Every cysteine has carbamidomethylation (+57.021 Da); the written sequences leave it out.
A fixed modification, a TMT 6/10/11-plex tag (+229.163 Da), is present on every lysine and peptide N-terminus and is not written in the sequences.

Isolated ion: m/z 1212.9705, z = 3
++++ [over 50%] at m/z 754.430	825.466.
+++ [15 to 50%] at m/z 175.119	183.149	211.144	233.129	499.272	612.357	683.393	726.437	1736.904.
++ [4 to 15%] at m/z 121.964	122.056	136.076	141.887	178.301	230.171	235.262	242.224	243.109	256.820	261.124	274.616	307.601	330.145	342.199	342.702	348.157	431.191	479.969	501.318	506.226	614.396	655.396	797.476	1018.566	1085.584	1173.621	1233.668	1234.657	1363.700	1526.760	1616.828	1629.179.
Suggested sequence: GPDLAAAPYSTQNSSVLPLYENTFQELQVVR
Estimated confidence: fairly high
Calculated mass: 3635.8674 Da
Precursor error: +6.1 ppm
Matched intensity: 74%
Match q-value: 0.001
Source protein: Protein ITPRID2 (Itprid2, Q922B9)
Marked peaks:
mz,ion
136.076,immonium Y
175.119,y1
183.149,internal LP-CO
211.144,internal LP
230.171,cleaved tag
233.129,internal PY-CO
243.109,internal QN
261.124,internal PY
330.145,internal PYS-H2O
348.157,internal PYS
431.191,internal STQN
499.272,b3
501.318,y4
506.226,internal TFQE
612.357,b4
614.396,y5
655.396,a5
683.393,b5
726.437,a6
754.430,b6
797.476,a7
825.466,b7
1018.566,y8
1085.584,b9
1233.668,y10

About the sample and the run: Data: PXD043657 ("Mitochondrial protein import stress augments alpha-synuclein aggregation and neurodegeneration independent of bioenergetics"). The sample under study is from Mus musculus. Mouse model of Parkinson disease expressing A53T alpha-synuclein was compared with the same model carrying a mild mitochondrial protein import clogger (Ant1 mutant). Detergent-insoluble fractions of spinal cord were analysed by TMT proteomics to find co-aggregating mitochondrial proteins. Sample details: material: spinal cord, Triton X-100 insoluble fraction; extract: 0.5% Triton X-100 insoluble fraction. Proteins were cut into peptides with trypsin. Measurements were performed with Orbitrap Fusion Lumos as the instrument.